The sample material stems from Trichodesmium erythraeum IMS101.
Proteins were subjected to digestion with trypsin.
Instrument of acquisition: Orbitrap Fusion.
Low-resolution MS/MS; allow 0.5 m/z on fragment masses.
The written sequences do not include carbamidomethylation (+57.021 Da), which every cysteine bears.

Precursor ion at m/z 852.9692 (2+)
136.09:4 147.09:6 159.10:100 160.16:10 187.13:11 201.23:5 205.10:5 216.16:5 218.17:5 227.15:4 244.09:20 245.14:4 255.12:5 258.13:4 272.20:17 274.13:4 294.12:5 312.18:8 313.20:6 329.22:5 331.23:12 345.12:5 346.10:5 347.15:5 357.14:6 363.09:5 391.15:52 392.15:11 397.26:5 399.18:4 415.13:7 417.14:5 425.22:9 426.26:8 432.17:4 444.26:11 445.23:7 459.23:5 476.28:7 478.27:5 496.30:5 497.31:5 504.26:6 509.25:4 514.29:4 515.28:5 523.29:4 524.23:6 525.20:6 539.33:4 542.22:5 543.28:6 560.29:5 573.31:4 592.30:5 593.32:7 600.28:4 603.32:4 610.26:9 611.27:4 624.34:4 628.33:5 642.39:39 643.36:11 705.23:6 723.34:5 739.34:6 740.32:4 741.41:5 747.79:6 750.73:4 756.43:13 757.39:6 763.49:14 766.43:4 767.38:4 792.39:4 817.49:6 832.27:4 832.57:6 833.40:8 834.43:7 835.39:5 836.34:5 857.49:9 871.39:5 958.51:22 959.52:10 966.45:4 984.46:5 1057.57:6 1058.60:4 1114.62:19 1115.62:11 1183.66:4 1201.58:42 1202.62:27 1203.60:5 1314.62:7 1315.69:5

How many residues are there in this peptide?
Length: 16 residues.

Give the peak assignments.
147.09 y1, 218.17 y2, 331.23 y3, 444.26 y4, 642.39 y6, 756.43 y7, 857.49 y8, 958.51 y9, 1057.57 y10, 1114.62 y11, 1201.58 y12, 205.10 b2, 391.15 b3, 504.26 b4, 624.34 y6-H2O, 1183.66 y12-H2O, 187.13 b2-H2O, 573.31 b5-H2O, 363.09 a3, 476.28 a4, 159.10 imm(W), 392.15 b3 M+1, 643.36 y6 M+1, 757.39 y7 M+1, 959.52 y9 M+1, 1058.60 y10 M+1, 1115.62 y11 M+1, 1202.62 y12 M+1

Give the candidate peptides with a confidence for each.
FGWISGVTTNPTLLAK
How sure: 99%